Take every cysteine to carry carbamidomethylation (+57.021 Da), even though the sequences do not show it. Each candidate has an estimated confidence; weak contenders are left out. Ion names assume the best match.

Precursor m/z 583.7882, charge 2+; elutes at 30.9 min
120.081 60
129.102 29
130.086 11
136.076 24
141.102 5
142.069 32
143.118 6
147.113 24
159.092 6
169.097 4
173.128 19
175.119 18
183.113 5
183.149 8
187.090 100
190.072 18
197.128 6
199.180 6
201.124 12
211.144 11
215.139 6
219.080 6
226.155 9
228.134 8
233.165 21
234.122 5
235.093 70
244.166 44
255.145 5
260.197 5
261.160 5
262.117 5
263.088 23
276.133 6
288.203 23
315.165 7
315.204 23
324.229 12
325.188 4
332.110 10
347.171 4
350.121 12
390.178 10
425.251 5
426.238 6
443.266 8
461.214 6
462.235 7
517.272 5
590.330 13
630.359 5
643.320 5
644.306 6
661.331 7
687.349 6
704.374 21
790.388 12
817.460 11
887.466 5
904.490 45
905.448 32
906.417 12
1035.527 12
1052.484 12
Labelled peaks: y1 = 147.113 | y2 = 244.166 | y3 = 315.204 | y4 = 443.266 | y5 = 590.330 | y6 = 704.374 | y7 = 817.460 | y8 = 904.490 | y9 = 1035.527 | b2 = 263.088 | b3 = 350.121 | y1-H2O = 129.102 | y1-NH3 = 130.086 | y2-H2O = 226.155 | y4-H2O = 425.251 | y4-NH3 = 426.238 | y6-NH3 = 687.349 | y8-NH3 = 887.466 | b3-H2O = 332.110 | a2 = 235.093 | AP-CO internal = 141.102 | AP internal = 169.097 | SL-CO internal = 173.128 | SL-H2O internal = 183.113 | SL internal = 201.124 | MS internal = 219.080 | LN internal = 228.134 | NF-CO internal = 234.122 | NF internal = 262.117 | FQ internal = 276.133 | SLN internal = 315.165 | FQA internal = 347.171 | NFQ internal = 390.178 | NFQA internal = 461.214 | SLNF internal = 462.235 | immonium F = 120.081
Best hit: MMSLNFQAPK [99%]
Modified residues: none
Calculated monoisotopic mass: 1165.5624 Da
Precursor error: -0.5 ppm
Bond coverage: 9 of 9
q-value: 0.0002
Observed mass: 1165.562 Da

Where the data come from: Cleavage enzyme: trypsin. Peptides were fragmented with HCD and the spectra were recorded on Q Exactive HF.